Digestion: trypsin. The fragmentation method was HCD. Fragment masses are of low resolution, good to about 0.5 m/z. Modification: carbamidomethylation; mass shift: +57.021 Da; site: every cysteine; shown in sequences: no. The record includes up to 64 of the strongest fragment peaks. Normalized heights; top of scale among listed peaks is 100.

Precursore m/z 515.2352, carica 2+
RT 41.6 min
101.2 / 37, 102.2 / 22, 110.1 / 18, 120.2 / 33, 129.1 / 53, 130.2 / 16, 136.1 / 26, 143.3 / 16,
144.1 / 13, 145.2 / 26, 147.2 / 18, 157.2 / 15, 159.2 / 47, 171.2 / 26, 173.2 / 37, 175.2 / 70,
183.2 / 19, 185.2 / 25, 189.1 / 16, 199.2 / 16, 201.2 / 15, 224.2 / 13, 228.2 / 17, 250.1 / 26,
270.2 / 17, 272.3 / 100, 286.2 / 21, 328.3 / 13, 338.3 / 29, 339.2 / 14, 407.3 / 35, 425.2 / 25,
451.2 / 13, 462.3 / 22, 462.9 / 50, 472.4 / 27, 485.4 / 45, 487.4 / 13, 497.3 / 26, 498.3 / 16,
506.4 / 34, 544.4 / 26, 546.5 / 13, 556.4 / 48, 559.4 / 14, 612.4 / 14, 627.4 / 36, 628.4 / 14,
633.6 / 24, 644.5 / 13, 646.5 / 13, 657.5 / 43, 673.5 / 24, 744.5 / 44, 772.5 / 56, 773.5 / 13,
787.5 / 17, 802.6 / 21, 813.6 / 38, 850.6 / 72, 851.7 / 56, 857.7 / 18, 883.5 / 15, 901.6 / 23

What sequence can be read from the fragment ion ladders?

The precursor ion (m/z 515.2352, charge 2+) has a neutral mass of 1028.456 Da.

y ions in order from the C-terminus, measured from water plus a proton (19.018):
y1 175.2: +156.2 = R
y2 338.3: +163.1 = Y
y3 485.4: +147.1 = F
y4 556.4: +71.0 = A
y5 657.5: +101.1 = T
y6 772.5: +115.0 = D
y7 901.6: +129.1 = E
From the last y ion up to MH+: 127.9 = a gap, perhaps K/Q, or A + G

Reading, N- to C-terminus: <gap 127.9>EDTAFYR (unresolved stretches are given as masses).

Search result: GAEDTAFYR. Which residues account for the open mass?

GA accounts for the 127.9 gap (calc. 128.059).
The whole peptide comes to 1028.456 Da, against 1028.456 measured.

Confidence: very strong, 99%
Peak labels:
ion	m/z
a2	101.2
immonium F	120.2
b2	129.1
immonium Y	136.1
y1-H2O	157.2
y1	175.2
y2	338.3
y3	485.4
parent-H2O^2+	506.4
y4	556.4
y5	657.5
y6	772.5
y6 iso1	773.5
y7-H2O	883.5
y7	901.6